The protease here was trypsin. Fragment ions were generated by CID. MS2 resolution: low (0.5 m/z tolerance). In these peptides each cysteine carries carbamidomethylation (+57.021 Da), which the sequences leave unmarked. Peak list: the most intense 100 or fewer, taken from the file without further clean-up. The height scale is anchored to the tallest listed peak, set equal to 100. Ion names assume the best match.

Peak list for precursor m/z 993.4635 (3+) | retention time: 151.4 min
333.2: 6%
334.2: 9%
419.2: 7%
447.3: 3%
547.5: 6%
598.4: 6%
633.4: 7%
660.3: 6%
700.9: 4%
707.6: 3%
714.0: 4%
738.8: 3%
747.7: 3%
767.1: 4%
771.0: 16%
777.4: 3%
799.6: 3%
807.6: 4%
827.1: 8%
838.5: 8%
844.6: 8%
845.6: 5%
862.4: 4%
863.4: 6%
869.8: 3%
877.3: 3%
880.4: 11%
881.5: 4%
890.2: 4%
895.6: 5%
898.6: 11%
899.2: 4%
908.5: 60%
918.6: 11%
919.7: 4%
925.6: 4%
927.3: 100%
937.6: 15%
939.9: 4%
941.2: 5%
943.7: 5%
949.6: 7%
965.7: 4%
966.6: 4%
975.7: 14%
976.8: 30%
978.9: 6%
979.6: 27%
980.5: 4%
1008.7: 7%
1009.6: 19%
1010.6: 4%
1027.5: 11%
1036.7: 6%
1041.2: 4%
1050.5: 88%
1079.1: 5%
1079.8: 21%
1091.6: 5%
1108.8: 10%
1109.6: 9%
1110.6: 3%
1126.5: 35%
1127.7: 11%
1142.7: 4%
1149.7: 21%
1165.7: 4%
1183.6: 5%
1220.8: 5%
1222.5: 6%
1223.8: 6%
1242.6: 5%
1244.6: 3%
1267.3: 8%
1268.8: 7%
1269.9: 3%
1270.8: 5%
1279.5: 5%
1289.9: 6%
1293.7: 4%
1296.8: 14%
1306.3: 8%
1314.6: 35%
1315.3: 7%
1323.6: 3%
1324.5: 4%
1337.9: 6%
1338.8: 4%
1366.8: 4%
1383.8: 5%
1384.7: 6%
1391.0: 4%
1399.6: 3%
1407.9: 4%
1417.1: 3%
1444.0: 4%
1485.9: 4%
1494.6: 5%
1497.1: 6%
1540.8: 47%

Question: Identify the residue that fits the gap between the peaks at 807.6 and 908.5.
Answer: The step is 100.9; threonine (T) has residue mass 101.0 and matches it.

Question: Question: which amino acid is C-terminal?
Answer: Lysine, symbol K.

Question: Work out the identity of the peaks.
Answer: 333.2 y(2) +WK; 547.5 y(4) +TI; 807.6 y(6) +EM; 908.5 y(7) +T; 1009.6 y(8) +T; 1108.8 y(9) +V; 799.6 y(13)^2; 898.6 y(15)^2 +PT; 927.3 y(16)^2 +G; 976.8 y(17)^2 +V; 1050.5 y(18)^2 +F; 660.3 b(6); 880.4 b(8) +GY; 1027.5 b(9) +F; 1126.5 b(10) +V; 1183.6 b(11) +G; 1267.3 b(23)^2; 1091.6 y(9)-17; 862.4 b(8)-18; 863.4 b(8)-17; 1314.6 b(24)-18^2; 881.5 b(8) 13C; 1010.6 y(8) 13C; 1127.7 b(10) 13C

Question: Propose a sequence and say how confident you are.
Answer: ENVSDDGYFVGPTIFDNVTTEMTIWK (0.99)

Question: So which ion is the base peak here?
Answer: The ion at m/z 927.3 is y(16)^2, corresponding to the last 16 residues (GPTIFDNVTTEMTIWK), charge 2+.

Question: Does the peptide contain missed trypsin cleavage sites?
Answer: None present.